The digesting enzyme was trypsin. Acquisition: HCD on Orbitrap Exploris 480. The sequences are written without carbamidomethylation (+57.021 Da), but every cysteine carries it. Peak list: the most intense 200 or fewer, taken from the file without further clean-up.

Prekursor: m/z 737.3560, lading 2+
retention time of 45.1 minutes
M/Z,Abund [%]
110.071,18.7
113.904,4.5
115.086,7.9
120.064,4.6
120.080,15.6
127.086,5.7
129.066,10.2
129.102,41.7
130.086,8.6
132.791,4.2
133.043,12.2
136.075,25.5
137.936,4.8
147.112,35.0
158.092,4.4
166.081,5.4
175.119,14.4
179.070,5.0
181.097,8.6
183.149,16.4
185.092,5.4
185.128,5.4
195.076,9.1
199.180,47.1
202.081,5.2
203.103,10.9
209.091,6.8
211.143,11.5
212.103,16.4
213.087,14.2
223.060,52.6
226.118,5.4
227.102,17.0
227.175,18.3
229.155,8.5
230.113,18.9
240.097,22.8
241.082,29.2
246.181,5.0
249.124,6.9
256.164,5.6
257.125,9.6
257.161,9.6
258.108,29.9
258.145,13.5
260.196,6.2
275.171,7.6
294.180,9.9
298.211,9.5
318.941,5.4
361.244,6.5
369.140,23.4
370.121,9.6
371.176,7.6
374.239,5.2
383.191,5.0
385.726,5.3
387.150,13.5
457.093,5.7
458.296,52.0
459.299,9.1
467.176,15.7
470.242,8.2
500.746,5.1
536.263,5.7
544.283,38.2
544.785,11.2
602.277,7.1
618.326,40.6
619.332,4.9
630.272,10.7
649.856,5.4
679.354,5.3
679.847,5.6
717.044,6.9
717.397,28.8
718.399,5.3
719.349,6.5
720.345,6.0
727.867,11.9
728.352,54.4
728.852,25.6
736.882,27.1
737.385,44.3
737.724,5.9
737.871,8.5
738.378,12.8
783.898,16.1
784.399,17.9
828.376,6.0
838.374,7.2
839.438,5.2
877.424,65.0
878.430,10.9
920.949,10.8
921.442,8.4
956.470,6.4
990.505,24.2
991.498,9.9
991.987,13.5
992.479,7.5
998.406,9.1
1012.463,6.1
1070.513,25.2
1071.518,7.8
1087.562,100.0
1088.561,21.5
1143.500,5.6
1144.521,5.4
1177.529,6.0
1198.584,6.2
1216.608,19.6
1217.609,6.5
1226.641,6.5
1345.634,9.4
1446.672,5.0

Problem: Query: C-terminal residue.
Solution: Lysine, i.e. K.

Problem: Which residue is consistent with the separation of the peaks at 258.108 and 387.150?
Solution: Peak-to-peak difference 129.042; matches glutamate (E), residue mass 129.043.

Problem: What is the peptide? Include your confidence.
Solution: QEEPLCVCPTLK
Match confidence: 0.99
Competing matches: -

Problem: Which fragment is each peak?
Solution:
147.112	y1
260.196	y2
361.244	y3
458.296	y4
618.326	y5
717.397	y6
877.424	y7
990.505	y8
1087.562	y9
544.283	y9++
1216.608	y10
1345.634	y11
258.108	b2
387.150	b3
129.102	y1-H2O
130.086	y1-NH3
1198.584	y10-H2O
240.097	b2-H2O
241.082	b2-NH3
369.140	b3-H2O
370.121	b3-NH3
467.176	b4-NH3
838.374	b7-H2O
998.406	b8-H2O
230.113	a2
728.352	prec-H2O++
183.149	internal-PL-CO
209.091	internal-EP-H2O
211.143	internal-PL
227.102	internal-EP
371.176	internal-PLC
470.242	internal-PLCV
630.272	internal-PLCVC
133.043	C(cam) immonium
459.299	y4 isotope
544.785	y9++ isotope
619.332	y5 isotope
718.399	y6 isotope
728.852	prec-H2O++ isotope
878.430	y7 isotope
1088.561	y9 isotope
1217.609	y10 isotope